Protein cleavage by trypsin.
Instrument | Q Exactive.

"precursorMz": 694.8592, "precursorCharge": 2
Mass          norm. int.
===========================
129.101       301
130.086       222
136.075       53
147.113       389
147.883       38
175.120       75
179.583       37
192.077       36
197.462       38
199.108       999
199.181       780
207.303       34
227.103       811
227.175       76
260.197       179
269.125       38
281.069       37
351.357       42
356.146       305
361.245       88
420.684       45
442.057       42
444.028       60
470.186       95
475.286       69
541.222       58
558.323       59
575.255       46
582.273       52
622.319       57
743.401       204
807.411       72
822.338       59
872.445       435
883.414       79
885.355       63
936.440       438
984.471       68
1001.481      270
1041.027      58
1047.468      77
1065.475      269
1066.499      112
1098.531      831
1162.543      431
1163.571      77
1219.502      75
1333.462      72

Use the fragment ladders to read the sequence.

The precursor, m/z 694.8592 with charge state 2+, has neutral mass 1387.704 Da.

y ions, from the C-terminus, starting at water plus a proton (19.018):
y1 147.113: +128.095 = K
y2 260.197: +113.084 = L/I
y3 361.245: +101.048 = T
y4 475.286: +114.041 = N
y5 622.319: +147.033 = M(+15.99)
y7 807.411: +185.092 = a mass that would fit A + N, or G + Q
y8 936.440: +129.029 = E
y9 1065.475: +129.035 = E
y10 1162.543: +97.068 = P
Subtract the last y ion from the whole peptide (MH+): 226.17 = a mass that would fit L/I + L/I

Result: <gap 226.17>PEE<gap 185.092>M(ox)NTLK, incomplete where a mass is shown. Each L may be isoleucine.

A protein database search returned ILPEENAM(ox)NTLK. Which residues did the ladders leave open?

226.17: IL, 226.168 by calculation
185.092: NA, 185.080 by calculation
The whole peptide comes to 1387.702 Da, against 1387.704 measured.

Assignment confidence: secure, 99%
Matched peaks: y1-H2O (129.101) | y1-NH3 (130.086) | y1 (147.113) | a2 (199.181) | b2 (227.175) | y2 (260.197) | int(PEE) (356.146) | y3 (361.245) | int(PEEN) (470.186) | y4 (475.286) | int(PEENA) (541.222) | y5-CH4SO (558.323) | y5 (622.319) | y7-CH4SO (743.401) | y7 (807.411) | y8-CH4SO (872.445) | y8 (936.440) | y9-H2O (1047.468) | y9 (1065.475) | y10 (1162.543)